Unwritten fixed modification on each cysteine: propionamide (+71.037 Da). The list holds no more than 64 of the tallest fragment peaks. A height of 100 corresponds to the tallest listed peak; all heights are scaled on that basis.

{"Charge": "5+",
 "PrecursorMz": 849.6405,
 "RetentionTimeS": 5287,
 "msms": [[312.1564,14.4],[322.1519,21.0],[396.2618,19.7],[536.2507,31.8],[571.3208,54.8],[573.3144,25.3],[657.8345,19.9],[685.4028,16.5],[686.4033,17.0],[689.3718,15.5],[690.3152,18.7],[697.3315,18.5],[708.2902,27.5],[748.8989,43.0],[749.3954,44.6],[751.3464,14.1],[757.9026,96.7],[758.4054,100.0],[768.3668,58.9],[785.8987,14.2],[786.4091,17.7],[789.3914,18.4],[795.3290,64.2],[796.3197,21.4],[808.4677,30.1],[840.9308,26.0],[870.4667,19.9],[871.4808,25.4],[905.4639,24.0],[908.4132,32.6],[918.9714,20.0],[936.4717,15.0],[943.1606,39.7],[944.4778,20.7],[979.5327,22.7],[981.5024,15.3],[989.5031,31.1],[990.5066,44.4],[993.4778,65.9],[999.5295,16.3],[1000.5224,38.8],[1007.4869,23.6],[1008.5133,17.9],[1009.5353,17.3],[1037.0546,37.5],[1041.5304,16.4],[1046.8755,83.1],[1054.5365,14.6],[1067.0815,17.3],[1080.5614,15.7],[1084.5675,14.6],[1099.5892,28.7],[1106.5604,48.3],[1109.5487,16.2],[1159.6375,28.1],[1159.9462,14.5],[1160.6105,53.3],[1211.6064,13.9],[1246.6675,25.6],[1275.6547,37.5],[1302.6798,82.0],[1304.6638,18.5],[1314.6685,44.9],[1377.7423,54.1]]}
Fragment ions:
312.1564  int PVD
536.2507  y5
697.3315  b6
708.2902  y7
751.3464  b7-NH3
768.3668  b7
795.3290  y8
905.4639  y17^2
908.4132  y9
943.1606  y26^3
981.5024  b26^3
993.4778  b9
1007.4869  y10
1046.8755  b28^3
1054.5365  y20^2
1084.5675  y30^3
1106.5604  b10
1302.6798  b12
Possible sequences:
1) GPVWQEAPQLPVDPHRDTILNAIEQHPVVVISGDTGCGK [90%]
PTMs: only the fixed ones
Formula: C187H295N53O58S
Calculated monoisotopic mass: 4243.1484 Da
Error: +4.2 ppm
Share of listed intensity explained: 34%
Backbone bonds with an ion: 15 of 38
Order not shown by the fragments: G1-E6, P8-Q9, P11-V12, P14-I19, L20-A22, I23-H26, P27-V28, G33-D34, T35-K39

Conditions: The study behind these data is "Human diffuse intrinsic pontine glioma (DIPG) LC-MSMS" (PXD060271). Source species: Homo sapiens. Digested with trypsin. These are HCD spectra acquired on Q Exactive HF.